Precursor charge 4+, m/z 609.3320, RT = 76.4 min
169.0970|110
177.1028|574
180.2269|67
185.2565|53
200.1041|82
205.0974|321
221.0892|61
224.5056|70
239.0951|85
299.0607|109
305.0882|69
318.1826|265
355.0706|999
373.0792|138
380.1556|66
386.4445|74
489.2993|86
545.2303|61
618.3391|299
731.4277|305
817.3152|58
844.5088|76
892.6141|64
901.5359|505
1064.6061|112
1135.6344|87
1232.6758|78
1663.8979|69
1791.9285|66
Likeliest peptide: GFLAGAALSQAAGSPAYGLLEQTIK (very likely)
Modifications: none
Elemental formula: C110H176N28O34
Backbone bonds with an ion: 10 of 24
Protein's organism: Sordaria macrospora
Order not shown by the fragments: G1-F2, A4-S14, Q22-K25
Fragment ions:
489.2993 y4
618.3391 y5
731.4277 y6
844.5088 y7
901.5359 y8
1064.6061 y9
1135.6344 y10
1232.6758 y11
205.0974 b2
318.1826 b3
177.1028 a2
169.0970 internal-PA
200.1041 internal-QA

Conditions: The sample was obtained from Sordaria macrospora. Recorded for this sample: genotype: wild type; medium: SWG medium. The peptides result from digestion with trypsin. Fragmentation: HCD; instrument: Q Exactive HF.